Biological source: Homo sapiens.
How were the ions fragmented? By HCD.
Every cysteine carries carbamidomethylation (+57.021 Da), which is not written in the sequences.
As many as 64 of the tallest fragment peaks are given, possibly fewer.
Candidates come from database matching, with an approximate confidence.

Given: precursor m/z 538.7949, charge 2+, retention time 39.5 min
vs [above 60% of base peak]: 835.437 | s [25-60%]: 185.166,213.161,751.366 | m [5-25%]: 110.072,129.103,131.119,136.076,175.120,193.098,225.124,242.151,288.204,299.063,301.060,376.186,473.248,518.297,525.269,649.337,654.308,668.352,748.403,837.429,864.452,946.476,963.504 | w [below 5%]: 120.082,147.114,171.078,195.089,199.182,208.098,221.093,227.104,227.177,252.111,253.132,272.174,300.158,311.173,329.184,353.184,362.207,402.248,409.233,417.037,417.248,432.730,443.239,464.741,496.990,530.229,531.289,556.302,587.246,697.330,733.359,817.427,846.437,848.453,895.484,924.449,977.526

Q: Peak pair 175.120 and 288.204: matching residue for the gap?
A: Spacing 113.084 -> leucine or isoleucine (L/I), residue mass 113.084.

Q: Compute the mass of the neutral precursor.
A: (m/z − 1.00728) × 2 = 1075.575 Da.

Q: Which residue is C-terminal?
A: That is arginine (R).

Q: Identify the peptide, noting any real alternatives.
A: IQSVMTEIR - secure, 99%

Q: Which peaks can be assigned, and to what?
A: 175.120 y1, 288.204 y2, 417.248 y3, 518.297 y4, 649.337 y5, 748.403 y6, 835.437 y7, 963.504 y8, 242.151 b2, 329.184 b3, 817.427 y7-H2O, 946.476 y8-NH3, 473.248 y8-H2O^2+, 225.124 b2-NH3, 311.173 b3-H2O